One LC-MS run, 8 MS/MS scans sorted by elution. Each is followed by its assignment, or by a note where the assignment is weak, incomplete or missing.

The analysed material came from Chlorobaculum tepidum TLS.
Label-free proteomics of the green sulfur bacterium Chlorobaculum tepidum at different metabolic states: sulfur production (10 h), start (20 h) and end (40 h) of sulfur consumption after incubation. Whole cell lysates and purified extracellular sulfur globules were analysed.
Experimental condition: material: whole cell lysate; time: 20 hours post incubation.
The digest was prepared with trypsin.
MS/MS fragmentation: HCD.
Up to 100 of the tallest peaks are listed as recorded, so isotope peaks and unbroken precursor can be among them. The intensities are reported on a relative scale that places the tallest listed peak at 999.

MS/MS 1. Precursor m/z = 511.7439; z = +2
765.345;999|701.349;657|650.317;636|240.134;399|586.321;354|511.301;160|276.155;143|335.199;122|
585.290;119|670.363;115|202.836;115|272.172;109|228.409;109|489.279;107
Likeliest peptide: GSLDGGM(+15.99)IEK (fairly high)
Modified residues: oxidation on M7
What each peak is: 276.155 y2 +EK | 650.317 y6 | 765.345 y7 +D | 586.321 y6-64 | 701.349 y7-64 | 240.134 b3-18

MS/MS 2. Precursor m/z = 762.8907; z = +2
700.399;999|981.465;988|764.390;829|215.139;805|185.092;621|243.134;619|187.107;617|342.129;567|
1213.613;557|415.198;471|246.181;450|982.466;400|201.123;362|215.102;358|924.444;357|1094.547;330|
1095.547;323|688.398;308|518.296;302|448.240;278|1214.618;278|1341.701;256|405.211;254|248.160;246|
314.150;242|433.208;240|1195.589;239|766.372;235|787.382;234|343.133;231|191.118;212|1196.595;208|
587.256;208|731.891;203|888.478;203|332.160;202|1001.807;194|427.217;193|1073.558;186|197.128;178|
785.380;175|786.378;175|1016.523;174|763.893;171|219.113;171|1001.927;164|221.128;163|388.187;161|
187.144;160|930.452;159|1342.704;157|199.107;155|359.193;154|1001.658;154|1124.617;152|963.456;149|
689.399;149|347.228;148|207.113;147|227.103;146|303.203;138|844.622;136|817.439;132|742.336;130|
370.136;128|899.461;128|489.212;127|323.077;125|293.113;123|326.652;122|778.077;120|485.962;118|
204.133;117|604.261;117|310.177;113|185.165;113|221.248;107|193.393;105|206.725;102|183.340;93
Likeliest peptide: no peptide assigned

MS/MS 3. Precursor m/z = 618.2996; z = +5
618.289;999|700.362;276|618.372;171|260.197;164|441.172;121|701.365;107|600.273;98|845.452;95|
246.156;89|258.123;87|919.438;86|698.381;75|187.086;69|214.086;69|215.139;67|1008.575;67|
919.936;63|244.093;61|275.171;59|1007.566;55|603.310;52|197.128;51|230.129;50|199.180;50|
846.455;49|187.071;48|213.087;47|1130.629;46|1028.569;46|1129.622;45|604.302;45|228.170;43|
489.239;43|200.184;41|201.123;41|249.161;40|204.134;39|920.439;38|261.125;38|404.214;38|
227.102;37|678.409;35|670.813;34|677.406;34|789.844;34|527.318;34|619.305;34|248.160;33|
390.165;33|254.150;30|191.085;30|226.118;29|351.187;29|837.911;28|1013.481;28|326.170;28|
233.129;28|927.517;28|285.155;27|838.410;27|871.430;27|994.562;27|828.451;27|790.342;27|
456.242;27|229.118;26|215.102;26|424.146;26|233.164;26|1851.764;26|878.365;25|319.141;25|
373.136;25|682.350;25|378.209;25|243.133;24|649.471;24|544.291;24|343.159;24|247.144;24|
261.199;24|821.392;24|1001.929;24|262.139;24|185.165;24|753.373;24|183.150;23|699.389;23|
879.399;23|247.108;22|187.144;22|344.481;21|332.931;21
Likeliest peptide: unidentified

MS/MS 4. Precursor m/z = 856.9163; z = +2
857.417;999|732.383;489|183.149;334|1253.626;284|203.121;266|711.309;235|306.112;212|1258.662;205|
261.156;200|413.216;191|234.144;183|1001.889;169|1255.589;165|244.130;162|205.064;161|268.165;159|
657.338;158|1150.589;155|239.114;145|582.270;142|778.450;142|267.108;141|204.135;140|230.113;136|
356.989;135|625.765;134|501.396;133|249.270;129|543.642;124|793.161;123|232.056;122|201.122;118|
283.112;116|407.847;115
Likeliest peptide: unidentified

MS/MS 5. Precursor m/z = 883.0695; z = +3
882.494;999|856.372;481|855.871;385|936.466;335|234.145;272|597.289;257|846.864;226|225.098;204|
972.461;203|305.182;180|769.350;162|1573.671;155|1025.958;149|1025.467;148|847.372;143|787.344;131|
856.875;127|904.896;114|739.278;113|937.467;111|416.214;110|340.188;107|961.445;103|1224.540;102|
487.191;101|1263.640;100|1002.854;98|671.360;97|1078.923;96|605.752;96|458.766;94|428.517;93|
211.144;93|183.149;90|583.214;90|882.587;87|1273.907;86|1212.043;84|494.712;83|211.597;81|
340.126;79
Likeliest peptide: unidentified
Seems to contain ions of: HSDFHDLRDITEEDPLEYEASK/3 at m/z 882.74, with 225.098 b2 | 234.145 y2 | 305.182 y3 | 340.126 b3 | 487.191 b4 | 597.289 y5 | 739.278 b6 | 936.466 y8

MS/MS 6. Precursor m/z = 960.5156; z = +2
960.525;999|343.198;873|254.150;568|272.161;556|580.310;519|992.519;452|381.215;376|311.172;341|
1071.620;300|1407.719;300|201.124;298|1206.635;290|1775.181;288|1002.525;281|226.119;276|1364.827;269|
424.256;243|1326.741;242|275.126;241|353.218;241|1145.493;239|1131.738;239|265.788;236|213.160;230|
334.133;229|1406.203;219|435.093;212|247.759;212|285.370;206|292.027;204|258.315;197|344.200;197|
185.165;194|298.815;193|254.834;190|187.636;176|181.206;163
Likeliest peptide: unknown
Seems to contain ions of: ASIAVAEATLANVQAQYAK/2 at m/z 960.01, with 272.161 b3 | 343.198 b4 | 381.215 y3 | 580.310 y5 | 992.519 y9

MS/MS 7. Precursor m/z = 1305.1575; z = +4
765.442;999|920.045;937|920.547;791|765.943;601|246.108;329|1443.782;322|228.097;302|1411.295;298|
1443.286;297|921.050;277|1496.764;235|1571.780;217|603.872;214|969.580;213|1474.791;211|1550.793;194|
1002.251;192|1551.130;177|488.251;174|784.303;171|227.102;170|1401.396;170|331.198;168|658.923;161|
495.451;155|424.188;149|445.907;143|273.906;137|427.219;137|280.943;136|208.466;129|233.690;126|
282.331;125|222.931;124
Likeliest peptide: none found

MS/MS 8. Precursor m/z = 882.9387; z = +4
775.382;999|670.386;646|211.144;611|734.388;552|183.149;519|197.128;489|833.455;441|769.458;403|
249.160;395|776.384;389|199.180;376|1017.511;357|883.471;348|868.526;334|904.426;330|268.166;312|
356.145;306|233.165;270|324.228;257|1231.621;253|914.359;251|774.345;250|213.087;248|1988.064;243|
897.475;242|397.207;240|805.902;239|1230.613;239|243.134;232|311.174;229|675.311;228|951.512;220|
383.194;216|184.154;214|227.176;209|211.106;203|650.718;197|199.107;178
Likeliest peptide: unidentified